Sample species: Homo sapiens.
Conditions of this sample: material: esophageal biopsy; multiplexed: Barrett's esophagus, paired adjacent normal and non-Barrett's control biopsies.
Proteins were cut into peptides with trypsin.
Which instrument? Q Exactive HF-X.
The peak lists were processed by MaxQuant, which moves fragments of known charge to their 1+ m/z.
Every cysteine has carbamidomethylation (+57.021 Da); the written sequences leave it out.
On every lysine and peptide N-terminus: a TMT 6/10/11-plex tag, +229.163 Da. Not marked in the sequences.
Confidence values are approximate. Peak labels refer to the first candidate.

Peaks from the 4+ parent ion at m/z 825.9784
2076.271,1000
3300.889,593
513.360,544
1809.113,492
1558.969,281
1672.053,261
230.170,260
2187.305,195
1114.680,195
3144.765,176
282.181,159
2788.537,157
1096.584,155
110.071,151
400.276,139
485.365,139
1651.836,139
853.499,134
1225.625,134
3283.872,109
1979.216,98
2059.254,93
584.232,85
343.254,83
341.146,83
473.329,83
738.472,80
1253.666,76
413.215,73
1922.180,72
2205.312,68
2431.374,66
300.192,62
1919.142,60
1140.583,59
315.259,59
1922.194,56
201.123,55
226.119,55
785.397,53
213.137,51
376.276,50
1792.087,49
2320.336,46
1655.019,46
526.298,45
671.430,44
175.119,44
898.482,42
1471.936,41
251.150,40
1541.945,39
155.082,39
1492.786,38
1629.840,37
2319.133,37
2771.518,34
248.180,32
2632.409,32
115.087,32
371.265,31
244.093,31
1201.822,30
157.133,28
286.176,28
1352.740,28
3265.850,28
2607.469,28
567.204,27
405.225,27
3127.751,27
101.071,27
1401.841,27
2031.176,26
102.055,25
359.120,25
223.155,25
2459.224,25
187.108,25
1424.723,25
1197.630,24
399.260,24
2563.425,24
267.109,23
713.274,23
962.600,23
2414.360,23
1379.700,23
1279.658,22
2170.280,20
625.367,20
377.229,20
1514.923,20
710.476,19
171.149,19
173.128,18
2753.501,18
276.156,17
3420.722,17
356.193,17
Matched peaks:
mz,ion
376.276,y1
473.329,y2
1114.680,y8
1471.936,y9
1558.969,y10
1672.053,y11
1809.113,y12
1922.194,y13
1979.216,y14
2076.271,y15
2205.312,y16
2320.336,y17
2563.425,y19
2788.537,y21
343.254,b1
400.276,b2
513.360,b3
738.472,b5
853.499,b6
1096.584,b8
1225.625,b9
1379.700,b11
1492.786,b12
1629.840,b13
1541.945,y10-NH3
1655.019,y11-NH3
1792.087,y12-NH3
2059.254,y15-NH3
2187.305,y16-H2O
2431.374,y18-NH3
2771.518,y21-NH3
315.259,a1
485.365,a3
710.476,a5
1197.630,a9
3300.889,parent
155.082,PG internal
173.128,LS-CO internal
201.123,LS internal
223.155,LH-CO internal
226.119,PQ internal
244.093,QD internal
251.150,LH internal
341.146,PQD internal
359.120,DQD internal
405.225,PGLH internal
584.232,PQDQD internal
713.274,PQDQDE internal
101.071,immonium Q
102.055,immonium E
110.071,immonium H
230.170,tag ion
Peptide call: LGLPQDQDEPGLHLSKPTSSIRPK (confidence 0.99)
Modifications: only the fixed ones
Error: +1.1 ppm
Intensity explained: 76%
Organism: Homo sapiens
Precursor neutral mass: 3299.884 Da